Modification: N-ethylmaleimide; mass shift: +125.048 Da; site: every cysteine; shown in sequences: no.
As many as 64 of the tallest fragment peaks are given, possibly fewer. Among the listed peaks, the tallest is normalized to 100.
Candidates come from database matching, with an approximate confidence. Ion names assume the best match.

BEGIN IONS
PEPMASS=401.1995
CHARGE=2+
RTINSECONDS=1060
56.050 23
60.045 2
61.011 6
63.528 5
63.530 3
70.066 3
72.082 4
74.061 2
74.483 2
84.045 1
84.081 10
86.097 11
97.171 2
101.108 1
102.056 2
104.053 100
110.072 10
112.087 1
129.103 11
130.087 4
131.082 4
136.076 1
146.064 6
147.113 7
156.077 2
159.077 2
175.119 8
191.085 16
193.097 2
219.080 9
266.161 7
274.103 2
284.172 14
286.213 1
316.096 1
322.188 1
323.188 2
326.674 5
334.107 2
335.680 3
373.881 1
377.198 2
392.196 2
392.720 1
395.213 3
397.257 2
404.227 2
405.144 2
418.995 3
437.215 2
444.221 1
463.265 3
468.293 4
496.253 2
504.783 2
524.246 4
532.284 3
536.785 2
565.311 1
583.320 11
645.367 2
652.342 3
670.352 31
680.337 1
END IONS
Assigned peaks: y1 (147.113), y2 (284.172), y3 (397.257), y4 (468.293), y5 (583.320), y6 (670.352), y6++ (335.680), b2 (219.080), b3 (334.107), b4 (405.144), y1-H2O (129.103), y1-NH3 (130.087), y2-H2O (266.161), y5-H2O (565.311), y6-H2O (652.342), y6-H2O++ (326.674), b3-H2O (316.096), a2 (191.085), precursor-H2O++ (392.196), int(SDA) (274.103), int(AIH) (322.188), int(DAIH) (437.215), S immonium (60.045), K-NH3 immonium (84.081), L/I immonium (86.097), K immonium (101.108), M immonium (104.053), H immonium (110.072)
Putative peptide: MSDAIHK, high, 99%
Chemical formula: C33H56N10O11S; Monoisotopic mass: 800.3851 Da; Precursor error: -0.8 ppm; Backbone bonds with an ion: 6 of 6; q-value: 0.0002; Observed mass: 800.384 Da; Residues whose order the peaks leave open: none

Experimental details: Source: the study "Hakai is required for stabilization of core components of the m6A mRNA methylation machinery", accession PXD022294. Source organism: Drosophila melanogaster. Sample conditions: strain: S2R+; material: cells; genotype: control knockdown (lacZ dsRNA). Proteins were digested with trypsin. Fragmentation was carried out by HCD, with Q Exactive Plus as the instrument.